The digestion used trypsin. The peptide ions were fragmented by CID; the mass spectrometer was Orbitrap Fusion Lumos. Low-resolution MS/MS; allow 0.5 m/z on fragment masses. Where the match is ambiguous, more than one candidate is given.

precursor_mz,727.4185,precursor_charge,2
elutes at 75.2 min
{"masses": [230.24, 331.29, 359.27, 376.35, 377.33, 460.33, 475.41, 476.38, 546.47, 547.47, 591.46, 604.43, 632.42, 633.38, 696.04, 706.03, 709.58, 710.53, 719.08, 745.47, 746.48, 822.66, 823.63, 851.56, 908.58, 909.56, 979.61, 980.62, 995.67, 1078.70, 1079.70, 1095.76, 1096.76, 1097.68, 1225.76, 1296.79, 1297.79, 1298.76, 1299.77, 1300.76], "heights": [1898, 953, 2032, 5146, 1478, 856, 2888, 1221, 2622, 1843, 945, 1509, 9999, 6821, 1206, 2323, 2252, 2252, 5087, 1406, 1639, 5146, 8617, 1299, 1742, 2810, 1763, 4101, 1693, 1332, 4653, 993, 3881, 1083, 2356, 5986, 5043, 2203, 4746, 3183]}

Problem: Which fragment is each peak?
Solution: 331.29 [a1]; 359.27 [b1]; 376.35 [y1]; 377.33 [y1 iso1]; 460.33 [b2]; 475.41 [y2]; 476.38 [y2 iso1]; 546.47 [y3]; 604.43 [a4]; 632.42 [b4]; 709.58 [y4]; 745.47 [b5]; 822.66 [y5]; 908.58 [b6]; 979.61 [b7]; 1078.70 [b8 or y8-NH3]; 1095.76 [y8]

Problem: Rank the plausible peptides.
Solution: [+229.1629]-ETGDLYAVK[+229.1629] 99%

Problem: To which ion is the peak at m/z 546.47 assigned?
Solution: The signal at m/z 546.47 is annotated y3: the last 3 residues (AVK), charge 1+.

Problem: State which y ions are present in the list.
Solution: y1, y2, y3, y4, y5 and y8.

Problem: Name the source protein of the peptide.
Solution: Protein kinase C eta type (PRKCH, P24723), residues 376 to 384.